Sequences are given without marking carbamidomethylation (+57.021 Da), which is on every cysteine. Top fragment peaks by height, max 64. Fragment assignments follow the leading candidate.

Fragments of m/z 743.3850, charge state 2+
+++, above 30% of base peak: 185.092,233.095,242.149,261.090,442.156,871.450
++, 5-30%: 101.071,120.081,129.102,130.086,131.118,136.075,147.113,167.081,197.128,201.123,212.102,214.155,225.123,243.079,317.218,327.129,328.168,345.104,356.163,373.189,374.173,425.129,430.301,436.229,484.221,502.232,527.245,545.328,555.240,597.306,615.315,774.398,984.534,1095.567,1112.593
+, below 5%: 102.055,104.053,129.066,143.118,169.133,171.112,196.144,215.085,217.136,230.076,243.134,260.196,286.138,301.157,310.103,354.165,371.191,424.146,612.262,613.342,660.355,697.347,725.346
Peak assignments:
- 101.071: imm(Q)
- 102.055: a1
- 104.053: imm(M)
- 129.102: y1-H2O
- 130.086: y1-NH3
- 143.118: internal-IG-CO
- 147.113: y1
- 171.112: internal-IG
- 212.102: internal-PN
- 214.155: internal-IQ-CO
- 230.076: internal-ND
- 233.095: a2
- 242.149: internal-IQ
- 243.079: b2-H2O
- 260.196: y2
- 261.090: b2
- 286.138: internal-DIG
- 317.218: y3
- 327.129: internal-PND
- 345.104: internal-NDD
- 356.163: b3-H2O
- 373.189: internal-MIQ
- 374.173: b3
- 430.301: y4
- 436.229: y8(2+)
- 442.156: internal-PNDD
- 484.221: b4-H2O
- 502.232: b4
- 545.328: y5
- 555.240: internal-PNDDI
- 597.306: b5-H2O
- 612.262: internal-PNDDIG
- 613.342: y11(2+)
- 615.315: b5
- 660.355: y6
- 774.398: y7
- 871.450: y8
- 984.534: y9
- 1095.567: y10-NH3
- 1112.593: y10
Ranking: {"EMIQLPNDDIGLK": "99%"}
PTMs: none | Molecular formula: C64H108N16O22S | Calculated monoisotopic mass: 1484.7545 Da | Matched intensity: 76% | From protein: BMA-HSP-110 (bma-hsp-110, A0A0K0IYH1) | Location: 90-102 | Organism: Brugia malayi

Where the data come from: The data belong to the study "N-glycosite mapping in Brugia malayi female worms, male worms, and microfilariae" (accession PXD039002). The origin of the sample is Brugia malayi. Experimental condition: material: microfilariae; time: microfilariae; treatment: PNGase F deglycosylation in 18O water; extract: total tryptic peptides (no enrichment). enzyme=trypsin. Fragmentation was carried out by HCD, with Q Exactive as the instrument.